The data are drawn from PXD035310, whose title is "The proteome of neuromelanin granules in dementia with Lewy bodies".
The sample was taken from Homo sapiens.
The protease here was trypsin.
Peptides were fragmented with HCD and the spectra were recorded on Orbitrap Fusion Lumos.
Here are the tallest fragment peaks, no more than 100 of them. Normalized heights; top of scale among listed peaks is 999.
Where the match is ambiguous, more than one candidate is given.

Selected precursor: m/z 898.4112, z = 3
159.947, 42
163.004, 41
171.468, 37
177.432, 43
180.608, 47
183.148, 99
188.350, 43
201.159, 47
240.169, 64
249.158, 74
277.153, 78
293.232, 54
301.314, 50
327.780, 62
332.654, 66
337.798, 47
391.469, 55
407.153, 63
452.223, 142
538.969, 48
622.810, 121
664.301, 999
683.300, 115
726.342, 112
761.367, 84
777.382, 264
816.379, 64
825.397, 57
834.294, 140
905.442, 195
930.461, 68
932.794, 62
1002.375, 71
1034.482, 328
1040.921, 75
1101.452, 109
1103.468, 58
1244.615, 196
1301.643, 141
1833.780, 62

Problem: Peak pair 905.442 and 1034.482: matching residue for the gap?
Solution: The two peaks differ by 129.040; this matches glutamate (E), residue mass 129.043.

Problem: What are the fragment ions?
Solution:
249.158: a2
277.153: b2
332.654: y5++
407.153: internal-YDQ
452.223: y3
622.810: y10++
664.301: y5
683.300: b5
761.367: y13++
777.382: y6
834.294: b6
905.442: y7
930.461: y17++
1002.375: b8
1034.482: y8
1101.452: b9
1244.615: y10
1301.643: y11

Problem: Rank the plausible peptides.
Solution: YIYDQC[+47.9847]PAVAGYGPIEQLPDYNR, probability 90%

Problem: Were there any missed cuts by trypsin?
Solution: Count: 0.

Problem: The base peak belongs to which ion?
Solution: m/z 664.301 represents y5, namely the last 5 residues (PDYNR), charge 1+.

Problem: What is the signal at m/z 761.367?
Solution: The annotation at m/z 761.367 is y13++, which stands for the last 13 residues (GYGPIEQLPDYNR), charge 2+.

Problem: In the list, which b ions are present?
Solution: b2, b5, b6, b8 and b9.